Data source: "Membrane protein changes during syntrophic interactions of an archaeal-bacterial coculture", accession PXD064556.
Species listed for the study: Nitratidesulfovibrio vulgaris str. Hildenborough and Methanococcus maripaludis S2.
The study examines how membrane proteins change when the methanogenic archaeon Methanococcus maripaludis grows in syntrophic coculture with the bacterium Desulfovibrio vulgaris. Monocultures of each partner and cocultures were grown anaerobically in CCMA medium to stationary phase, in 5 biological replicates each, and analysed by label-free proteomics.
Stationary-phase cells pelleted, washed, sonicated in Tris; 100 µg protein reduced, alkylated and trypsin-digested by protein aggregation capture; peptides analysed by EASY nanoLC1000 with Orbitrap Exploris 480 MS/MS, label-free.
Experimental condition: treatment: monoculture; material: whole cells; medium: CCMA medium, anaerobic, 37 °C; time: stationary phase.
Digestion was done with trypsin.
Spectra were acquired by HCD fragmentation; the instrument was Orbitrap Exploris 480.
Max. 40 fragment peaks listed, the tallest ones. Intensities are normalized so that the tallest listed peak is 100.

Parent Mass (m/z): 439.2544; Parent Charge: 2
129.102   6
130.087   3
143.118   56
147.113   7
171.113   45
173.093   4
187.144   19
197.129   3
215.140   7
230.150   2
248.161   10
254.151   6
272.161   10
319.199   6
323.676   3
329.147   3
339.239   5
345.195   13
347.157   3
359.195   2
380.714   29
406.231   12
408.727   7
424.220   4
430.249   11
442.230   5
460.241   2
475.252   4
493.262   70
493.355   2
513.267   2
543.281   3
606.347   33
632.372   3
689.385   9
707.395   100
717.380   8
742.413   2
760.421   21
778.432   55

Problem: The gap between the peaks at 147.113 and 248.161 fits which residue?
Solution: Gap of 101.048 observed, consistent with residue mass 101.048 for threonine (T).

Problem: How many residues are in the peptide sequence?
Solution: It has 9 residues.

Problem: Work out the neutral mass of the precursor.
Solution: Evaluating 2 × (m/z − 1.00728) gives 876.494 Da.

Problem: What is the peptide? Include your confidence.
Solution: VATISSATK
Est. probability: 0.99

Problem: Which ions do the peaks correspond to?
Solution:
ion	m/z
y7	707.395
y5	493.262
a2	143.118
y8	778.432
b2	171.113
y6	606.347
y8-H2O++	380.714
y8-H2O	760.421
int TI-CO	187.144
y7-H2O++	345.195
y4	406.231
prec-H2O++	430.249
b3	272.161
y2	248.161
y7-H2O	689.385
y1	147.113
int TI	215.140
b3-H2O	254.151
y1-H2O	129.102
y3	319.199
y5-H2O	475.252
int AT	173.093
int TI-H2O	197.129
int SSAT	347.157
y1-NH3	130.087
y2-H2O	230.150
int ISSA	359.195